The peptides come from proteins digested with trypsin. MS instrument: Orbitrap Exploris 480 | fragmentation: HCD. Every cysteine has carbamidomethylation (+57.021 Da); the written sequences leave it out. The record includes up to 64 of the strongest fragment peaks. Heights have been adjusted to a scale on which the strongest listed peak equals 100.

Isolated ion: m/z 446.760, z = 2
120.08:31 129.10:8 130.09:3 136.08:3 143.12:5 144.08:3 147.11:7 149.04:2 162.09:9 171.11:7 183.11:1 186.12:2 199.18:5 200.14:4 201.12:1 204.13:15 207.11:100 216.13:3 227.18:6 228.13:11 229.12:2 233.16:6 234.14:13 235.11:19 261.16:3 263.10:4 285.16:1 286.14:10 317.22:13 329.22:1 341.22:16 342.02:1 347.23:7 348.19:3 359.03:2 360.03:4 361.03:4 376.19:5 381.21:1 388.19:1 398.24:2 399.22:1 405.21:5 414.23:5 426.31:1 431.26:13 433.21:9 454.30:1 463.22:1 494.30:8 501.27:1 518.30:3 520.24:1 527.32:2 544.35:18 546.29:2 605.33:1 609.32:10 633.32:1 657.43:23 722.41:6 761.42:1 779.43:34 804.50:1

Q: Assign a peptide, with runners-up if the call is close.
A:
1. IGIDFLSK (confidence 0.99)

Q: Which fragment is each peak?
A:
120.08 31 imm. F
129.10 8 y1-H2O
130.09 3 y1-NH3
136.08 3 unknown
143.12 5 a2
144.08 3 unknown
147.11 7 y1
149.04 2 unknown
162.09 9 unknown
171.11 7 b2
183.11 1 unknown
186.12 2 unknown
199.18 5 unknown
200.14 4 unknown
201.12 1 unknown
204.13 15 unknown
207.11 100 unknown
216.13 3 y2-H2O
227.18 6 unknown
228.13 11 unknown
229.12 2 unknown
233.16 6 unknown
234.14 13 y2
235.11 19 unknown
261.16 3 unknown
263.10 4 unknown
285.16 1 unknown
286.14 10 internal GID
317.22 13 unknown
329.22 1 y3-H2O
341.22 16 unknown
342.02 1 unknown
347.23 7 y3
348.19 3 internal FLS
359.03 2 unknown
360.03 4 unknown
361.03 4 unknown
376.19 5 internal IDF
381.21 1 b4-H2O
388.19 1 unknown
398.24 2 unknown
399.22 1 b4
405.21 5 unknown
414.23 5 unknown
426.31 1 unknown
431.26 13 unknown
433.21 9 internal GIDF
454.30 1 unknown
463.22 1 internal DFLS
494.30 8 y4
501.27 1 unknown
518.30 3 a5
520.24 1 unknown
527.32 2 unknown
544.35 18 unknown
546.29 2 b5
605.33 1 unknown
609.32 10 y5
633.32 1 unknown
657.43 23 unknown
722.41 6 y6
761.42 1 y7-H2O
779.43 34 y7
804.50 1 unknown

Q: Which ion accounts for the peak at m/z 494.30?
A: The peak at m/z 494.30 comes from y4, that is, the last 4 residues (FLSK), charge 1+.

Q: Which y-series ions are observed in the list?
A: y1, y2, y3, y4, y5, y6 and y7.

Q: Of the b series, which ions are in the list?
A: b2, b4 and b5.